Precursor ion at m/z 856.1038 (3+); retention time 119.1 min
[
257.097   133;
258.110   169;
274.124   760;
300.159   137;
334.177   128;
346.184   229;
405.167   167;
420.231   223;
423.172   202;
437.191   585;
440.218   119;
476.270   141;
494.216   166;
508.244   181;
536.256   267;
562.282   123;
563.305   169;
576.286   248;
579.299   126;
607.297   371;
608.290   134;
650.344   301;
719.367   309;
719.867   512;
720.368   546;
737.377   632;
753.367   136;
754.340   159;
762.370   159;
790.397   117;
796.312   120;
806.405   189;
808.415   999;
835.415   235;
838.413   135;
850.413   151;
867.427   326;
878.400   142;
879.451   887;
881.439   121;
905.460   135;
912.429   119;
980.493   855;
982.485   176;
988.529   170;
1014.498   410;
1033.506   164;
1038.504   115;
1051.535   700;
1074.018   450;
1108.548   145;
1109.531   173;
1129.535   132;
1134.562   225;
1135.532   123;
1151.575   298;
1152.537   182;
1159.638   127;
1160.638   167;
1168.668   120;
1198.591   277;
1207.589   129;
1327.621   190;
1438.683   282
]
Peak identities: 1074.02 = y18(2+) | 1014.50 = y8 | 607.30 = y5-18 | 867.43 = y7 | 1151.58 = y9 | 1198.59 = b10-17 | 576.29 = y9(2+) | 420.23 = b3 | 754.34 = y6 | 850.41 = b14(2+) | 1129.54 = y19-17(2+)
Proposed peptide: KYQPNIDVQESIHFLESEFSR (confidence 90%)
Molecular formula: C115H172N30O37
Calculated monoisotopic mass: 2565.2500 Da
Intensity explained: 18%
Bonds covered: 5 of 20
Protein: CD109 antigen (CD109, Q6YHK3)
Taxon: Homo sapiens
Order not shown by the fragments: K1-Q3, P4-I12, E16-R21
Looks chimeric with: LC[Carbamidomethyl]YVALDFEQEM[Oxidation]ATAASSSSLEK [z=3] - 274.12 = b2 | 437.19 = b3 | 536.26 = b4 | 563.31 = y5 | 650.34 = y6 | 737.38 = y7 | 808.42 = y8 | 879.45 = y9 | 980.49 = y10 | 982.49 = b8 | 1051.54 = y11 | 1327.62 = y13

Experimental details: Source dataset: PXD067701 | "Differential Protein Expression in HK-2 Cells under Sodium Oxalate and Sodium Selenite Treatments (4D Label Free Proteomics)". The sample material stems from Homo sapiens. Experimental condition: strain: HK-2; material: cells. The peptides result from digestion with trypsin. Mass spectrometer: Q Exactive. Fragmentation method: HCD.